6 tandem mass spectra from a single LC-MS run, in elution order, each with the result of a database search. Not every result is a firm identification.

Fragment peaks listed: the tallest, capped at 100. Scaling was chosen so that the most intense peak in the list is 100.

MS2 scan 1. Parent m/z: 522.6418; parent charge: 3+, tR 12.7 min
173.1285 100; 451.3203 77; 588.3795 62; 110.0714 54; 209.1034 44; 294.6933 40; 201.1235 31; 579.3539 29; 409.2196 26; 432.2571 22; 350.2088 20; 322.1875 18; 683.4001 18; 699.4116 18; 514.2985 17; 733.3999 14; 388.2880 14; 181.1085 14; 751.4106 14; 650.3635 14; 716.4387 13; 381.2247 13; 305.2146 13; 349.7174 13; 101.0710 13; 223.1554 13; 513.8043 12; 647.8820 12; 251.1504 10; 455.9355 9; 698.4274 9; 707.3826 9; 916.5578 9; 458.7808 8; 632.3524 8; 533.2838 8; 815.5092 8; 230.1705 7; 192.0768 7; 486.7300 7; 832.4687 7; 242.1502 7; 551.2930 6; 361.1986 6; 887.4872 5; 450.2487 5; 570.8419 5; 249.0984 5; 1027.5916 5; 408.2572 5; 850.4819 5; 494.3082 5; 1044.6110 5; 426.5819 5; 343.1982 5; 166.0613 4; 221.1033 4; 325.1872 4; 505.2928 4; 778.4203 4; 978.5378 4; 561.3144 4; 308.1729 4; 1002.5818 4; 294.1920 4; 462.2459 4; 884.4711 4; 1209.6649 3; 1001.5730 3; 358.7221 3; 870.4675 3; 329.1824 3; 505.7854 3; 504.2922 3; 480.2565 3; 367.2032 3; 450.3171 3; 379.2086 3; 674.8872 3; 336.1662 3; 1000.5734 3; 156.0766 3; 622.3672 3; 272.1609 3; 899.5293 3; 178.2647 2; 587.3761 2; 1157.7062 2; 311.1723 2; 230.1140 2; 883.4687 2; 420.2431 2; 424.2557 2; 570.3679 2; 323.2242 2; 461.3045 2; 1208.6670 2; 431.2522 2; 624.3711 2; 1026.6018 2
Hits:
  TVAHIQTVQHK(tmtpro)	99%
Theoretical neutral mass: 1564.9010 Da
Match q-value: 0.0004
Neutral mass: 1564.904 Da
Ions assigned: imm Q (101.07) | imm H (110.07) | a2 (173.13) | internal AH-28 (181.11) | b2 (201.12) | internal AH (209.10) | internal HI-28 (223.16) | internal QT (230.11) | internal IQ (242.15) | internal HI (251.15) | b3 (272.16) | y2^2 (294.69) | cleaved tag (305.21) | internal VAH (308.17) | internal QTV-18 (311.17) | internal AHI (322.19) | internal IQT-18 (325.19) | internal QTV (329.18) | internal IQT (343.20) | y3-17^2 (350.21) | y3^2 (358.72) | b7-18^2 (367.20) | internal HIQ (379.21) | a4 (381.22) | y4^2 (408.26) | b4 (409.22) | y8^3 (432.26) | internal AHIQ (450.25) | y1 (451.32) | y9^3 (455.94) | y5^2 (458.78) | internal HIQT (480.26) | b5-18 (504.29) | y6-18^2 (513.80) | y6-17^2 (514.30) | y2-18 (570.37) | y7-17^2 (570.84) | y7^2 (579.35) | y2 (588.38) | a6 (622.37) | b6-18 (632.35) | y8^2 (647.88) | b6 (650.36) | y9-17^2 (674.89) | y9^2 (683.40) | y3-18 (698.43) | y3-17 (699.41) | y3 (716.44) | b7-18 (733.40) | b7 (751.41) | y4 (815.51) | b8-18 (832.47) | b8 (850.48) | y5-17 (899.53) | y5 (916.56) | b9 (978.54) | y6-18 (1026.60) | y6-17 (1027.59) | y6 (1044.61) | y7 (1157.71)

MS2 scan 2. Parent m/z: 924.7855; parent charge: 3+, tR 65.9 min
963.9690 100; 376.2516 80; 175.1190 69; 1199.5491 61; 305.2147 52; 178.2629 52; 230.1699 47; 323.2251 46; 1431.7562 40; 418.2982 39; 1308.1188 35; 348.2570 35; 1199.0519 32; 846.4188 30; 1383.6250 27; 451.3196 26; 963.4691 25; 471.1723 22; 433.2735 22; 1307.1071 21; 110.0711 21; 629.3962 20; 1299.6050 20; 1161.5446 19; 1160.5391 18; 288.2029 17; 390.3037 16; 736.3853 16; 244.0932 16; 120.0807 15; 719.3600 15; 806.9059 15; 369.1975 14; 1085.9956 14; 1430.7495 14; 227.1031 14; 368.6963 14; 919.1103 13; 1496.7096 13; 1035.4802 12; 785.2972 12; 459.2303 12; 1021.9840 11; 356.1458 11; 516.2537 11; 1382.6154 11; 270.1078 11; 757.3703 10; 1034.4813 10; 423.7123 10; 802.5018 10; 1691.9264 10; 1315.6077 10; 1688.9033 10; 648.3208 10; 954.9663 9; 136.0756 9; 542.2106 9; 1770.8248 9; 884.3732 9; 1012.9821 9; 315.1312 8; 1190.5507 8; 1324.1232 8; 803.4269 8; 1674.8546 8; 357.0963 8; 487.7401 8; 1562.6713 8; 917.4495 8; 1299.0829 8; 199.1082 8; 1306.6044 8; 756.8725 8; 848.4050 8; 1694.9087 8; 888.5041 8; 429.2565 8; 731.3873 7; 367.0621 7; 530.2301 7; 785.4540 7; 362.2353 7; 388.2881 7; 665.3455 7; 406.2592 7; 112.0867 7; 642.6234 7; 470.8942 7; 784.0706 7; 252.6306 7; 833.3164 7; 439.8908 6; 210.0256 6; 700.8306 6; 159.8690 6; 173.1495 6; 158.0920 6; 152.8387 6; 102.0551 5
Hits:
  (tmtpro)-APEEDAGGEVLGGSFWEAGNYRR with an M+1 precursor	90%
Theoretical neutral mass: 2770.3272 Da
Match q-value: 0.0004
Neutral mass: 2771.335 Da (M+1 peak)
Ions assigned: imm E (102.06) | imm R-17 (112.09) | imm F (120.08) | imm Y (136.08) | y1-17 (158.09) | y1 (175.12) | internal DAG (244.09) | cleaved tag (305.21) | internal AGGE (315.13) | a1 (348.26) | internal PEE (356.15) | y6^2 (368.70) | y6^2 isotope (369.20) | b1 (376.25) | internal PEED (471.17) | internal PEEDA (542.21) | y5-17 (648.32) | y5 (665.35) | y6-17 (719.36) | b4 (731.39) | y6 (736.39) | y13^2 (756.87) | y13^2 isotope (757.37) | b5 (846.42) | y7-17 (848.41) | b6 (917.45) | y18^2 (963.47) | y18^2 isotope (963.97) | y8-17 (1034.48) | y8-17 isotope (1035.48) | b9 (1160.54) | b9 isotope (1161.54) | y12-17 (1382.62) | y12-17 isotope (1383.63)

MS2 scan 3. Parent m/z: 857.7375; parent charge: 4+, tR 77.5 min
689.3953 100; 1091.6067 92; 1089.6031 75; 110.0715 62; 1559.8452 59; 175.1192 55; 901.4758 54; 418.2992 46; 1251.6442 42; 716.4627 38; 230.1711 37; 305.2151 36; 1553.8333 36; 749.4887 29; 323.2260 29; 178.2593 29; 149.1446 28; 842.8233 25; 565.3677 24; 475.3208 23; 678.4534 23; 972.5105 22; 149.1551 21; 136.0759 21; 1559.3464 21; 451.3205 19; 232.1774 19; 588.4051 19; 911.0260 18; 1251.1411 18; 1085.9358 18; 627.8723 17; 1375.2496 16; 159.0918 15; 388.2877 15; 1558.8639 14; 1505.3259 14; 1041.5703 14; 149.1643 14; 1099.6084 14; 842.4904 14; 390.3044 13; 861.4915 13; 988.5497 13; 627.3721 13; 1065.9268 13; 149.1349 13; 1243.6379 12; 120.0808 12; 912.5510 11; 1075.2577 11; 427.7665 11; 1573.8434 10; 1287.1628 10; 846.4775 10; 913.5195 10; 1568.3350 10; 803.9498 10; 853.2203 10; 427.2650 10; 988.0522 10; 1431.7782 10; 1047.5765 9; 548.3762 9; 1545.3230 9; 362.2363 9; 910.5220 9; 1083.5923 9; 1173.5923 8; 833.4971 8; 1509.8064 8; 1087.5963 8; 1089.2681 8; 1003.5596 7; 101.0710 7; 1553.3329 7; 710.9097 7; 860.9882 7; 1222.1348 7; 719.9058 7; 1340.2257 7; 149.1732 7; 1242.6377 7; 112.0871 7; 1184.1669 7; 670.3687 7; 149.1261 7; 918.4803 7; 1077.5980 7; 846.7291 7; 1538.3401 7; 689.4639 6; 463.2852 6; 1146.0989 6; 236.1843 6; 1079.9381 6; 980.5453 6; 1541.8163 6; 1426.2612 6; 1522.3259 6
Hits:
  (tmtpro)-LFIAYQGRPTPTAVWSK(tmtpro)PDSNLSIR with an M+2 precursor	98%
Theoretical neutral mass: 3424.9116 Da
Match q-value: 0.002
Neutral mass: 3426.921 Da (M+2 peak)
Ions assigned: imm Q (101.07) | imm R-17 (112.09) | imm F (120.08) | imm Y (136.08) | imm W (159.09) | y1 (175.12) | cleaved tag (305.22) | a1 (390.30) | b1 (418.30) | b2 (565.37) | b8^2 (627.37) | b8^2 isotope (627.87) | b3 (678.45) | y6 (689.40) | y10^2 (710.91) | b4 (749.49) | y11^2 (803.95) | b17^3 (842.49) | b17^3 isotope (842.82) | b13^2 (860.99) | b13^2 isotope (861.49) | y8 (901.48) | b14^2 (910.52) | b14^2 isotope (911.03) | b5 (912.55) | y15^2 (988.05) | y15^2 isotope (988.55) | b15^2 (1003.56)

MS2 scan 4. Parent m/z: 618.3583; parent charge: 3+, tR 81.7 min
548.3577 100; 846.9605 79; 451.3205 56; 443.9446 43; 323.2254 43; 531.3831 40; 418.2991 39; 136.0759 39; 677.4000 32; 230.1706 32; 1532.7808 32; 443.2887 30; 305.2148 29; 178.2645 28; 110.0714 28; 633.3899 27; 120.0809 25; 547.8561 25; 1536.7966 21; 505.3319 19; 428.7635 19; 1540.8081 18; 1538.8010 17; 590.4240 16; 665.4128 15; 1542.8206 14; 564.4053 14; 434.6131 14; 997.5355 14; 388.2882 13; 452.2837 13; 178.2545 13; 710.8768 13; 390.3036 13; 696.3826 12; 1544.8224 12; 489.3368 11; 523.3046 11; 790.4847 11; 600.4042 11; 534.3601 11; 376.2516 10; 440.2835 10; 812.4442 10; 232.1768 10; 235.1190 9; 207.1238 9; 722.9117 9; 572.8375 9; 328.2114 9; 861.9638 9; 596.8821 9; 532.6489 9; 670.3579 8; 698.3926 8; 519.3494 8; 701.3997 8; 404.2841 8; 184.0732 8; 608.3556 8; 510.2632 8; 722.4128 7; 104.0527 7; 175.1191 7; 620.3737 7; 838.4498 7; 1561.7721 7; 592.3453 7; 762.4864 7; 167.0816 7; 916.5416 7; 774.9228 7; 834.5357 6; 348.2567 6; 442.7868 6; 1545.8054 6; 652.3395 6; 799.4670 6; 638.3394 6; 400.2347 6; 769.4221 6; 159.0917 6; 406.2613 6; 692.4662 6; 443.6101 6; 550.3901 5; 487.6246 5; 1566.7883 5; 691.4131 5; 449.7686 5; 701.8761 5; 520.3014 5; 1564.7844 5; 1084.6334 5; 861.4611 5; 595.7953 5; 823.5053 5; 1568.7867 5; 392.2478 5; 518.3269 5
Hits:
  (tmtpro)-FSMVIDNGIVK(tmtpro) with a sodium ion in place of a proton (+21.982 Da); the site is not settled	40%
  something else	60%
Neutral mass: 1852.053 Da
Ions assigned: imm M (104.05) | imm F (120.08) | cleaved tag (305.21) | y1 (451.32) | b1 (452.28) | y2 (550.39) | b3-18 (652.34) | b3 (670.36) | y10^2 (701.40) | b4 (769.42) | y5 (834.54) | y7 (1084.63)

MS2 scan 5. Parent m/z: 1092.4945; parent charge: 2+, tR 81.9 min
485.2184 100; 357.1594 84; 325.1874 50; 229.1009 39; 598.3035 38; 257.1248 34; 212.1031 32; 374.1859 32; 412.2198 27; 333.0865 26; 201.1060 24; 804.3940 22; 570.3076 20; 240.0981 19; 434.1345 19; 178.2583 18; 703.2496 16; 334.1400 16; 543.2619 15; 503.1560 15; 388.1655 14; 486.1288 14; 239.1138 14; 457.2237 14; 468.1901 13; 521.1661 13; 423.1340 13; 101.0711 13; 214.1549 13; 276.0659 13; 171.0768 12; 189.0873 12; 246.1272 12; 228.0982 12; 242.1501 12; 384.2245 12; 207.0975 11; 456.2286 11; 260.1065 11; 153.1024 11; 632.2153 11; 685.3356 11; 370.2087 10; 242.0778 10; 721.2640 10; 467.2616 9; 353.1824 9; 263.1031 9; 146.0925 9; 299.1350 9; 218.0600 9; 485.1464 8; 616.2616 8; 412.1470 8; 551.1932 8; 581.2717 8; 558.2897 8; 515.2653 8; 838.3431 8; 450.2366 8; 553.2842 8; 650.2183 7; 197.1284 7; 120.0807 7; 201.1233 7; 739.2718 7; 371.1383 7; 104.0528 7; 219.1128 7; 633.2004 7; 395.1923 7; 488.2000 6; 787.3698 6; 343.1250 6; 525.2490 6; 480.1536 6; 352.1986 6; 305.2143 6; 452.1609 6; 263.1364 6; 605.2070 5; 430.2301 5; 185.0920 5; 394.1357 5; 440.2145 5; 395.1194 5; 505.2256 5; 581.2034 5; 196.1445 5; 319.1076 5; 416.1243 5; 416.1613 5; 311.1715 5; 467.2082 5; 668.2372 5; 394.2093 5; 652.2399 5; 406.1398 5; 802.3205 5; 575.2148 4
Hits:
  STGC(cam)DFAVSPNLMPMQQIST	90%
Theoretical neutral mass: 2182.9697 Da
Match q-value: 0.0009
Neutral mass: 2182.974 Da
Ions assigned: imm Q (101.07) | imm M (104.05) | imm F (120.08) | b2-18 (171.08) | b2 (189.09) | y2 (207.10) | b3-18 (228.10) | b4 (406.14) | y4-18 (430.23) | b5-18 (503.16) | b5 (521.17) | y5-18 (558.29) | b6-18 (650.22) | b6 (668.24) | b7-18 (721.26) | b7 (739.27) | y7-17 (787.37) | y7 (804.39) | b8 (838.34)

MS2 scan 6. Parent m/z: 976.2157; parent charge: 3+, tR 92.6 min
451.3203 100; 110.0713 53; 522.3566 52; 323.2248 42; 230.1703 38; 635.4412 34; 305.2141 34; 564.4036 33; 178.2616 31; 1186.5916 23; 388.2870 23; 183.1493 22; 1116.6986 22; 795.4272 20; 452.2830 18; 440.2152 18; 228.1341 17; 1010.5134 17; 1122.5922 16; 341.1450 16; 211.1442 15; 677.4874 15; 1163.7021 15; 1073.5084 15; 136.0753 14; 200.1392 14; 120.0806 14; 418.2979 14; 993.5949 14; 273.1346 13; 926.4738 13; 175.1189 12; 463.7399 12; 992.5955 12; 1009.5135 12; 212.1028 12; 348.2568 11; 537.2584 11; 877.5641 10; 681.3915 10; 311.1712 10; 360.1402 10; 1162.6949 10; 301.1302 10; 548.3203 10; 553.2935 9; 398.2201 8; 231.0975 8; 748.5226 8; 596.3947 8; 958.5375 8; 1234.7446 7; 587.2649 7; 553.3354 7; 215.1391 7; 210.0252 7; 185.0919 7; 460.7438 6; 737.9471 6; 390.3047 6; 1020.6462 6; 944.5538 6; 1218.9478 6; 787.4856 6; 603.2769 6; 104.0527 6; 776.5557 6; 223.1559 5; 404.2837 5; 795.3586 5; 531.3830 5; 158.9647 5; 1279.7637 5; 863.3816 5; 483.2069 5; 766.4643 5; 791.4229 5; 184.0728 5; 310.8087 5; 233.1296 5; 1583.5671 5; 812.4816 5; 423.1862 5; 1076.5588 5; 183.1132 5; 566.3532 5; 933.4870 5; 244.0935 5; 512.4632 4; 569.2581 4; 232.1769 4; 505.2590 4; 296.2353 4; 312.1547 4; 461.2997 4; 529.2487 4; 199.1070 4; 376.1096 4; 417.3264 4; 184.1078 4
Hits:
  (tmtpro)-FTQNMM(ox)LPIIHYPNEVIIK(tmtpro) with an M+1 precursor	99%
Theoretical neutral mass: 2924.6153 Da
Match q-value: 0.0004
Neutral mass: 2925.625 Da (M+1 peak)
Ions assigned: imm M (104.05) | imm H (110.07) | imm F (120.08) | imm Y (136.08) | cleaved tag (305.21) | internal PNE (341.15) | internal PNEV (440.22) | y1 (451.32) | b1 (452.28) | b2 (553.34) | y2 (564.40) | y3 (677.49) | b3 (681.39) | y4 (776.56) | b4 (795.43) | b5 (926.47) | b6-64 (1009.51) | b6-64 isotope (1010.51) | b6 (1073.51) | y7 (1116.70) | b7-64 (1122.59) | b7 (1186.59) | y8 (1279.76)

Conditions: organism=Mus musculus. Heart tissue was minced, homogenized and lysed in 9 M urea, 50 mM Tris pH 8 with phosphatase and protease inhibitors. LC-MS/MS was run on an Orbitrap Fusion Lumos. Experimental condition: material: heart. The digest was prepared with trypsin. Tandem mass spectra were obtained on Orbitrap Fusion Lumos by means of HCD fragmentation.